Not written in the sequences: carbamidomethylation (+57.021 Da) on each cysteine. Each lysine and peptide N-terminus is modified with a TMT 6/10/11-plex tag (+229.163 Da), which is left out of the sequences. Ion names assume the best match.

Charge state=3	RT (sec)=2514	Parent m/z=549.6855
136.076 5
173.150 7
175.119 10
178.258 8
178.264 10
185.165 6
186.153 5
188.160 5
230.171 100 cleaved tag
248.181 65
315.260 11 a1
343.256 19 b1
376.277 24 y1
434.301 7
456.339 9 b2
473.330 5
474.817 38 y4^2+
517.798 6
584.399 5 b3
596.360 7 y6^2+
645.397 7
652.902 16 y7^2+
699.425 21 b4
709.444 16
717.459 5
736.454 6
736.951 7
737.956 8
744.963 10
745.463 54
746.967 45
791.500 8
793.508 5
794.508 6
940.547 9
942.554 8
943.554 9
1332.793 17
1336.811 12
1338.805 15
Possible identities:
* LLQDSQKK, probability 0.99
PTMs: only the fixed ones
Molecular formula: C65[13C]12H134N15[15N]3O20
Theoretical neutral mass: 1646.0335 Da
Precursor mass error: +0.7 ppm
Precursor neutral mass: 1646.035 Da

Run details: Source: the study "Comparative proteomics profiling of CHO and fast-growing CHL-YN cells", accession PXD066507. The sample was taken from Cricetulus griseus. Sample details: tmt channels: CHO-K1-IgG cells, CHL-YN-IgG cells, lung tissue (triplicates); fraction: 24. Cleavage enzyme: trypsin. The peptide ions were fragmented by HCD; the mass spectrometer was Orbitrap Fusion Lumos.